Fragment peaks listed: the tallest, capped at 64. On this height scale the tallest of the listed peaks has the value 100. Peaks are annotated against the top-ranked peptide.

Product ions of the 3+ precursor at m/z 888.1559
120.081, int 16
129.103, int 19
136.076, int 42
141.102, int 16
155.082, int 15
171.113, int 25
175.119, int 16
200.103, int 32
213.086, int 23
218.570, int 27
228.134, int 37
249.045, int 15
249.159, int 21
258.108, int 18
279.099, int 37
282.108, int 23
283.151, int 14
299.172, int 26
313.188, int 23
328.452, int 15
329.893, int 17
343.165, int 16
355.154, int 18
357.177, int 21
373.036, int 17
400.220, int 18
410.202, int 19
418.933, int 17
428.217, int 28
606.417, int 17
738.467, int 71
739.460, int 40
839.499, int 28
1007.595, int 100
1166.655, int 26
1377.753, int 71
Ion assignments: y1+ (175.119), y6+ (738.467), y7+ (839.499), y9+ (1007.595), y13+ (1377.753), b2+ (171.113), b3+ (228.134), b4+ (299.172), b5+ (428.217), b5-H2O+ (410.202), a5+ (400.220), AQ internal (200.103), PD internal (213.086), GAE internal (258.108), AQL internal (313.188), GAEV internal (357.177), Y immonium (136.076)
Possible peptides:
#1 VAGAEVAQLYLGLPDSAPATPPKQLR | 45%
#2 VAGAEVAQLYIGLPDSAPATPPKQLR | 45%
I/L variants: identical fragment masses.
Neutral mass: 2661.446 Da

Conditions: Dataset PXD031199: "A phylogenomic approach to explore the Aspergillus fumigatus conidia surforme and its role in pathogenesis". Digested with trypsin. Which instrument? Q Exactive HF.